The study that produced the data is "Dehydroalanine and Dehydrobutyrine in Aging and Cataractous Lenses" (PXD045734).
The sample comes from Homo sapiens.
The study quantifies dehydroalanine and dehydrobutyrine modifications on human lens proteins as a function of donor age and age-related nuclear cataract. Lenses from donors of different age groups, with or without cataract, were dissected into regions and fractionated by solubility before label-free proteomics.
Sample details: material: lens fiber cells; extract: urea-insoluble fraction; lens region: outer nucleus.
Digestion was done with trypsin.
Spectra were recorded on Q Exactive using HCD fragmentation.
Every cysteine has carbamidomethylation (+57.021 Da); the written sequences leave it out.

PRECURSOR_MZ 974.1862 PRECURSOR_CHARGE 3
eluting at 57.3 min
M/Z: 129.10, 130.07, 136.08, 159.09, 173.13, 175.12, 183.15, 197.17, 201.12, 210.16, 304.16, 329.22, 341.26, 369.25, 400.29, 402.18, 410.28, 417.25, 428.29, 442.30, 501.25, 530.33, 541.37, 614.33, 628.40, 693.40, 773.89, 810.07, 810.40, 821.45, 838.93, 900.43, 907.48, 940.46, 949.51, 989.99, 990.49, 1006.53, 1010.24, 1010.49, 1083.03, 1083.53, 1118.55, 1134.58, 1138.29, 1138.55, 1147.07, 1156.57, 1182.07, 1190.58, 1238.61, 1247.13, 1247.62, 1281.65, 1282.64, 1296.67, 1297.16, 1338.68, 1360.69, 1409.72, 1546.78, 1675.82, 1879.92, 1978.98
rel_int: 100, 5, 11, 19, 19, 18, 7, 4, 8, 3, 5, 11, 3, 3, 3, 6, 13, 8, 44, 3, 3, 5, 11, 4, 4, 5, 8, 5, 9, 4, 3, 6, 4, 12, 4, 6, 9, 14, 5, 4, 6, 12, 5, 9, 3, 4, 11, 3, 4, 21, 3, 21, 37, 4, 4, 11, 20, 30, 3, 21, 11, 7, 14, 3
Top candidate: SLKVLSGAWVGFEHAGFQGQQYILER
Assignment confidence: confident
Modifications: none | Chemical formula: C135H202N36O37 | Calculated mass: 2919.5032 Da | Precursor mass error: +11.5 ppm | Intensity explained: 72% | Cleavages seen: 23 of 25 | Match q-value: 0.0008 | From protein: Beta-crystallin A4 (CRYBA4, P53673) | Position in protein: 46-71 | Organism: Homo sapiens | Neutral mass: 2919.537 Da | Residues the ladder does not order: S1-L2, G11-F12
Annotation: y1 at 175.12 | y2 at 304.16 | y3 at 417.25 | y4 at 530.33 | y5 at 693.40 | y6 at 821.45 | y7 at 949.51 | y8 at 1006.53 | y9 at 1134.58 | y10 at 1281.65 | y11 at 1338.68 | y12 at 1409.72 | y13 at 1546.78 | y13++ at 773.89 | y14 at 1675.82 | y16 at 1879.92 | y16++ at 940.46 | y17 at 1978.98 | y17++ at 989.99 | y18++ at 1083.03 | y19++ at 1118.55 | y20++ at 1147.07 | y21++ at 1190.58 | y22++ at 1247.13 | y23++ at 1296.67 | y24++ at 1360.69 | y24+++ at 907.48 | b2 at 201.12 | b3 at 329.22 | b4 at 428.29 | b5 at 541.37 | b6 at 628.40 | y20-NH3++ at 1138.55 | y21-NH3++ at 1182.07 | y22-NH3++ at 1238.61 | b4-H2O at 410.28 | a2 at 173.13 | a4 at 400.29 | int. LKV at 341.26 | int. SGAW at 402.18 | immonium Y at 136.08 | immonium W at 159.09 | y17++ M+1 at 990.49 | y18++ M+1 at 1083.53 | y22++ M+1 at 1247.62 | y10 M+1 at 1282.64